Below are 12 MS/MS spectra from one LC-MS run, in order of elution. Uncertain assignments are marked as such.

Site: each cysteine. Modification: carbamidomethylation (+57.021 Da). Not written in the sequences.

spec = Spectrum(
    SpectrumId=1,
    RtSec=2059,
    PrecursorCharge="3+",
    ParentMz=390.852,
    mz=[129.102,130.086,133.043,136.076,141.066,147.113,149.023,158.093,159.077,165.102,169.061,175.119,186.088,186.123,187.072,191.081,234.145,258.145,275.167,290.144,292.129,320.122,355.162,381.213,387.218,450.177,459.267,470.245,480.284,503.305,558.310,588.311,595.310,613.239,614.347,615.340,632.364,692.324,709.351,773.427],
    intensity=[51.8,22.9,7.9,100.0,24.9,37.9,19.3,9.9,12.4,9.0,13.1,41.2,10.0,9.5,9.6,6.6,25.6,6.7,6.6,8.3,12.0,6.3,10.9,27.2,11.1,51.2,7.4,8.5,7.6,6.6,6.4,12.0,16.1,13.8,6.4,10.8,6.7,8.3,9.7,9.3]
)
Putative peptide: KLMNAYCDR
Posterior probability: 99%
Fragment annotation: Imm-C(cam) 133.043 | Imm-Y 136.076 | y1-NH3+ 158.093 | y1+ 175.119 | y2+ 290.144 | y3+ 450.177 | b4-NH3+ 470.245 | b5+ 558.310 | y4+ 613.239

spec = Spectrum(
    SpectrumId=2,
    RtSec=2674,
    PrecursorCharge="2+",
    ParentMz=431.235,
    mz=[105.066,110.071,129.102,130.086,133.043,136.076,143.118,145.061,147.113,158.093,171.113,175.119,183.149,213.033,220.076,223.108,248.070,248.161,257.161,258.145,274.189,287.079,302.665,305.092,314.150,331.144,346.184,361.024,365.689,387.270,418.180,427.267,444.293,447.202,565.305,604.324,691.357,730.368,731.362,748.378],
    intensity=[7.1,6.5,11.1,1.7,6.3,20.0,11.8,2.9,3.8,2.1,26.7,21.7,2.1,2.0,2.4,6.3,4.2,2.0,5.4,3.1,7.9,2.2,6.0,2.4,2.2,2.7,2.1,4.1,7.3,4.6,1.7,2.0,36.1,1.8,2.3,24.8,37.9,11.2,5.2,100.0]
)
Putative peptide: LGSCGLVR
Posterior probability: 99%
Fragment annotation: Imm-C(cam) 133.043 | a2+ 143.118 | internal GS 145.061 | y1-NH3+ 158.093 | b2+ 171.113 | y1+ 175.119 | internal SC-CO 220.076 | internal SC 248.070 | y2-NH3+ 257.161 | b3+ 258.145 | y2+ 274.189 | internal GSC-H2O 287.079 | y5++ 302.665 | internal GSC 305.092 | internal CGL 331.144 | y6++ 346.184 | y7-H2O++ 365.689 | y3+ 387.270 | b4+ 418.180 | y4-NH3+ 427.267 | y4+ 444.293 | y5+ 604.324 | y6+ 691.357 | y7-H2O+ 730.368 | y7+ 748.378

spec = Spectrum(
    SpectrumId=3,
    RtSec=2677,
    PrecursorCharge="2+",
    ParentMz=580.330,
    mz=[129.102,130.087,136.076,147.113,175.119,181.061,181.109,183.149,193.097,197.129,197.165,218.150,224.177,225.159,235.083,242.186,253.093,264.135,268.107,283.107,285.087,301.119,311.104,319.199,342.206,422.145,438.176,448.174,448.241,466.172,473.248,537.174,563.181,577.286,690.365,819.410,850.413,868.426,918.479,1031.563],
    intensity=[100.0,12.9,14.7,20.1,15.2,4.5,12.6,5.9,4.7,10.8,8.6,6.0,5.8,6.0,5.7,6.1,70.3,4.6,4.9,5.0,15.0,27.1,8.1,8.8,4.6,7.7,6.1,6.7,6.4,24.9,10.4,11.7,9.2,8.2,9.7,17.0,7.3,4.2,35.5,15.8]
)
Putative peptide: KLVEIEETAK
Posterior probability: 99%
Fragment annotation: y1-H2O+ 129.102 | y1-NH3+ 130.087 | y1+ 147.113 | y2+ 218.150 | b2-H2O+ 224.177 | b2-NH3+ 225.159 | b2+ 242.186 | y3+ 319.199 | internal LVE 342.206 | y4+ 448.241 | y5+ 577.286 | y6+ 690.365 | y7+ 819.410 | y8+ 918.479 | y9+ 1031.563

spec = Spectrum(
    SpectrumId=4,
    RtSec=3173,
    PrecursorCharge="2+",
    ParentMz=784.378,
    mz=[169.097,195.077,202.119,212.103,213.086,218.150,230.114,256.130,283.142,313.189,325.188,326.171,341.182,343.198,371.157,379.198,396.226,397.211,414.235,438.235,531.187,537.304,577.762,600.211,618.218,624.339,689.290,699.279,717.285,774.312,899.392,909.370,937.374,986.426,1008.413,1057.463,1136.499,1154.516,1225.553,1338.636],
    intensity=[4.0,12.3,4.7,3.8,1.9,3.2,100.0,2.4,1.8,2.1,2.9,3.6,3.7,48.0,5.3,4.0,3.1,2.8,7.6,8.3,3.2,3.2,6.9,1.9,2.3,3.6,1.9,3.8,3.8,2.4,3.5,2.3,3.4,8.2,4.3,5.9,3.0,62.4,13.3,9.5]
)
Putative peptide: TQLAPASDCSVGYAK
Posterior probability: 99%
Fragment annotation: internal AP 169.097 | a2+ 202.119 | b2-H2O+ 212.103 | b2-NH3+ 213.086 | y2+ 218.150 | b2+ 230.114 | internal PAS 256.130 | internal QLA 313.189 | b3-H2O+ 325.188 | b3-NH3+ 326.171 | b3+ 343.198 | internal PASD 371.157 | b4-H2O+ 396.226 | b4-NH3+ 397.211 | b4+ 414.235 | y4+ 438.235 | internal PASDC 531.187 | y5+ 537.304 | y11++ 577.762 | internal PASDCS 618.218 | y6+ 624.339 | y8+ 899.392 | y9+ 986.426 | y10+ 1057.463 | y11-H2O+ 1136.499 | y11+ 1154.516 | y12+ 1225.553 | y13+ 1338.636

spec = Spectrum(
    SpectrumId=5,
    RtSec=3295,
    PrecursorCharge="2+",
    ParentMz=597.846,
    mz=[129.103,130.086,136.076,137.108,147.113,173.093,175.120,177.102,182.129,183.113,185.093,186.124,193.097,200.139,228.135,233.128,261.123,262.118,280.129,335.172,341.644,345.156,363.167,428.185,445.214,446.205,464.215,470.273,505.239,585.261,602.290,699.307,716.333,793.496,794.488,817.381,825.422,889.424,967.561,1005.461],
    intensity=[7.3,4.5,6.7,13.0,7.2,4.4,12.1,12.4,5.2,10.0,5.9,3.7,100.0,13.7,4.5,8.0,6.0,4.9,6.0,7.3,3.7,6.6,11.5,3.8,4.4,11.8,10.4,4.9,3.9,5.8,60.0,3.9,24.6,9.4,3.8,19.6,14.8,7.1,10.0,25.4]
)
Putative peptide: QVSSPLLSHVK
Posterior probability: 90%
Fragment annotation: y1-H2O+ 129.103 | y1-NH3+ 130.086 | y1+ 147.113 | a2+ 200.139 | b2+ 228.135 | y4+ 470.273 | y7+ 793.496 | y9+ 967.561

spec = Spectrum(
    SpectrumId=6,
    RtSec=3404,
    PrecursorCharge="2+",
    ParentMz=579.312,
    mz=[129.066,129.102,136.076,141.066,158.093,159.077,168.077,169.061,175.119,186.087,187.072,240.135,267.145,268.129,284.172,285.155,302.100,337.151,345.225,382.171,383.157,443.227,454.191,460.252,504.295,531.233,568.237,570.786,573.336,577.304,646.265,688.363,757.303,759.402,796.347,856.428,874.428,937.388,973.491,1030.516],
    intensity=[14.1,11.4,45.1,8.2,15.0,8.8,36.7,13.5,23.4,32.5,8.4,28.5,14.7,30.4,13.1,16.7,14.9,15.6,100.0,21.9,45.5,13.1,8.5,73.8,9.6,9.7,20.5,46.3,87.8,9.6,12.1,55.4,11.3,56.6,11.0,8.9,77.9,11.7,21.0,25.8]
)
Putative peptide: APANNITMAVR
Posterior probability: 85%
Fragment annotation: y1-NH3+ 158.093 | y1+ 175.119 | b3+ 240.135 | b4-NH3+ 337.151 | y3+ 345.225 | internal NNIT 443.227 | parent-NH3++ 570.786 | y5+ 577.304

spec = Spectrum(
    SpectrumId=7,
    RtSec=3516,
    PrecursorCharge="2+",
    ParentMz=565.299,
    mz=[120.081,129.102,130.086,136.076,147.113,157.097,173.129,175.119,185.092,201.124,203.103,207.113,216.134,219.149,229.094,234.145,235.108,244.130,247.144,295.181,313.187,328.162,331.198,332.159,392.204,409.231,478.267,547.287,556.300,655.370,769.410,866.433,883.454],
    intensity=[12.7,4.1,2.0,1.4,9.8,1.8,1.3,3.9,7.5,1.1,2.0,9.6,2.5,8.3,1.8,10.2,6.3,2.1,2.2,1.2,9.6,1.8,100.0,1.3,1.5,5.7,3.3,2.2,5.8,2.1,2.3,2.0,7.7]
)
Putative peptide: FVNNVFPHR
Posterior probability: 99%
Fragment annotation: Imm-F 120.081 | y1+ 175.119 | a2+ 219.149 | b2+ 247.144 | internal VNN 328.162 | y3-NH3+ 392.204 | y3+ 409.231 | y4+ 556.300 | y5+ 655.370 | y6+ 769.410 | y7-NH3+ 866.433 | y7+ 883.454

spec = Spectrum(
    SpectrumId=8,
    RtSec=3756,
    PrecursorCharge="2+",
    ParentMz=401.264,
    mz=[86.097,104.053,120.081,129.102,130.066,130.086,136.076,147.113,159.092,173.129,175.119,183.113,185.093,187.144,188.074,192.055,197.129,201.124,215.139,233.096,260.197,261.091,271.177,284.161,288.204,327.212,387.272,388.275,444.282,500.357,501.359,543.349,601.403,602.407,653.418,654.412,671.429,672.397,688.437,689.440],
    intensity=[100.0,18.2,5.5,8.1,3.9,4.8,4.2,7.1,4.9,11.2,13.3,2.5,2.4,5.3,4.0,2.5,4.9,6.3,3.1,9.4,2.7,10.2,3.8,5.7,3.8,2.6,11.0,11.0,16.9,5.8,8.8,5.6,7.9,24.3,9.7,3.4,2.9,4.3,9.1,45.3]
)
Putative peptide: ISTIVIR
Posterior probability: 99%
Fragment annotation: Imm-L/I 86.097 | a2+ 173.129 | y1+ 175.119 | b2-H2O+ 183.113 | internal TI-CO 187.144 | internal TI-H2O 197.129 | b2+ 201.124 | internal TI 215.139 | y2-NH3+ 271.177 | b3-H2O+ 284.161 | y2+ 288.204 | y3+ 387.272 | y4+ 500.357 | y5+ 601.403 | y6+ 688.437

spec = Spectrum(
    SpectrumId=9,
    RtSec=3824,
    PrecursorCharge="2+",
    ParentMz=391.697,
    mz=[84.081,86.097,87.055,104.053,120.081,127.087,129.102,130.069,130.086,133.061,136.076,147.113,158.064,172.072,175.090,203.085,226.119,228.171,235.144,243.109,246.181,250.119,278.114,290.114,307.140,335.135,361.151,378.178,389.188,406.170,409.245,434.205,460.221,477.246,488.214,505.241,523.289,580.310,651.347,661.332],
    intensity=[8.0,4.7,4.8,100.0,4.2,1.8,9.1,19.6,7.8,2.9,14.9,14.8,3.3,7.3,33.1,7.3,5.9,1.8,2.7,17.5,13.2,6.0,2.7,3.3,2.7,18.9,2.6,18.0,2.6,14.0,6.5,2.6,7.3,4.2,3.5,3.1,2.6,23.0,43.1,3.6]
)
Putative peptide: MAGVYNK
Posterior probability: 95%
Fragment annotation: Imm-K-NH3 84.081 | Imm-N 87.055 | Imm-M 104.053 | y1-H2O+ 129.102 | y1-NH3+ 130.086 | Imm-Y 136.076 | y1+ 147.113 | a2+ 175.090 | b2+ 203.085 | internal YN-CO 250.119 | internal YN 278.114 | internal GVYN 434.205 | y4+ 523.289 | y5+ 580.310 | y6+ 651.347

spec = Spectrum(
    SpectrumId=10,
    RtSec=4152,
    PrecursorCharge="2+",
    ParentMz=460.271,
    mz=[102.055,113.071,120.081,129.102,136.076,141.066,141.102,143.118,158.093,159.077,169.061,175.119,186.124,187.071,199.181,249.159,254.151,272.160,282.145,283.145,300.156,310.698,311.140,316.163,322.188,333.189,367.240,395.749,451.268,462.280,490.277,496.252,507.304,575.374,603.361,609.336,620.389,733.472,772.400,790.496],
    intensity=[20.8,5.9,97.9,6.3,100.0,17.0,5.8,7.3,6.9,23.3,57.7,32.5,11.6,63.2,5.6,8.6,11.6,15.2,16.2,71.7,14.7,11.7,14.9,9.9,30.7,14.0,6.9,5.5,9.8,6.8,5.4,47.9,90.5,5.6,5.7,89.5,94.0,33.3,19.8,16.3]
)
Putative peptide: EGIKGLFR
Posterior probability: 98%
Fragment annotation: a1+ 102.055 | Imm-F 120.081 | y1-NH3+ 158.093 | a2+ 159.077 | b2-H2O+ 169.061 | y1+ 175.119 | internal KG 186.124 | b2+ 187.071 | a3+ 272.160 | b3-H2O+ 282.145 | b3+ 300.156 | y5++ 310.698 | y2+ 322.188 | y6++ 367.240 | y7++ 395.749 | parent-H2O++ 451.268 | y5-NH3+ 603.361 | y5+ 620.389 | y6+ 733.472 | y7+ 790.496
Further peaks fit a co-eluting peptide: FYLYTGR, charge 2, m/z 460.24; its peaks: b2+ 311.140 | y3+ 333.189 | y4+ 496.252 | y5+ 609.336 | y6+ 772.400

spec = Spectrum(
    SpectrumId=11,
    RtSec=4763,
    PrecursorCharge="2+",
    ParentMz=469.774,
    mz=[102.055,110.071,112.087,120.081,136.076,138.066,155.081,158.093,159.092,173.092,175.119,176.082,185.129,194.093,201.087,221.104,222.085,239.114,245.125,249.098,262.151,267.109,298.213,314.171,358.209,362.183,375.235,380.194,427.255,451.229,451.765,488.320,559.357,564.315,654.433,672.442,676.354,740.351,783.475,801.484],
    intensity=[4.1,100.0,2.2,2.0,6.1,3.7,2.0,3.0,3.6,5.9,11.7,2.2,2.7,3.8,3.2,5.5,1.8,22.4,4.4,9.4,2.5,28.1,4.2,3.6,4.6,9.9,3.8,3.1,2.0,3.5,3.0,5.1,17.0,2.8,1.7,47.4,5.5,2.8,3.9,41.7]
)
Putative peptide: EHLASLIR
Posterior probability: 60%
Close rivals: EHLALSIR (confidence 20%); HELASLIR (confidence 15%)
Two adjacent residues could be the other way round.
Fragment annotation for the first candidate: a1+ 102.055 | Imm-H 110.071 | Imm-R-NH3 112.087 | y1-NH3+ 158.093 | y1+ 175.119 | internal LA 185.129 | a2+ 239.114 | b2-H2O+ 249.098 | b2+ 267.109 | b3-H2O+ 362.183 | b3+ 380.194 | b4+ 451.229 | y4+ 488.320 | y5+ 559.357 | y6-H2O+ 654.433 | y6+ 672.442

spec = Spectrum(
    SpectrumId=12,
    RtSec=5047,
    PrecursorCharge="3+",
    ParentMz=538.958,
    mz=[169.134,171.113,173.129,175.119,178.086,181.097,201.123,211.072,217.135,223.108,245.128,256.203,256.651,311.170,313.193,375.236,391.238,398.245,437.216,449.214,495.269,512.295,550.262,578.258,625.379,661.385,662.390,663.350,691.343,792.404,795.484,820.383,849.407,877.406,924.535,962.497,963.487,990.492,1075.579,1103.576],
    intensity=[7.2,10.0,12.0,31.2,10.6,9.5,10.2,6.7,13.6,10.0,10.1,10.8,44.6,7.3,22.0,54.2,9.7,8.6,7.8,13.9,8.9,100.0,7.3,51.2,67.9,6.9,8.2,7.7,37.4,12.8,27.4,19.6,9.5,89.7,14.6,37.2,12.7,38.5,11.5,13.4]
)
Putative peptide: RYEELEGIIHSIR
Posterior probability: 99%
Fragment annotation: internal GI 171.113 | internal SI-CO 173.129 | y1+ 175.119 | internal SI 201.123 | y4++ 256.651 | y5++ 313.193 | y3+ 375.236 | y7++ 398.245 | b3+ 449.214 | y4-NH3+ 495.269 | y4+ 512.295 | a4+ 550.262 | b4+ 578.258 | y5+ 625.379 | a5+ 663.350 | b5+ 691.343 | y7+ 795.484 | b6+ 820.383 | a7+ 849.407 | b7+ 877.406 | y8+ 924.535 | a8+ 962.497 | b8+ 990.492 | a9+ 1075.579 | b9+ 1103.576

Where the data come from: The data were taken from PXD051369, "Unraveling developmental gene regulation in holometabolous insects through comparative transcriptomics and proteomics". Sample origin: Bombyx mori. Recorded for this sample: material: whole animal; time: egg, freshly laid (white); stage: egg. enzyme=trypsin. Fragment spectra were generated by HCD and measured on Orbitrap Exploris 480.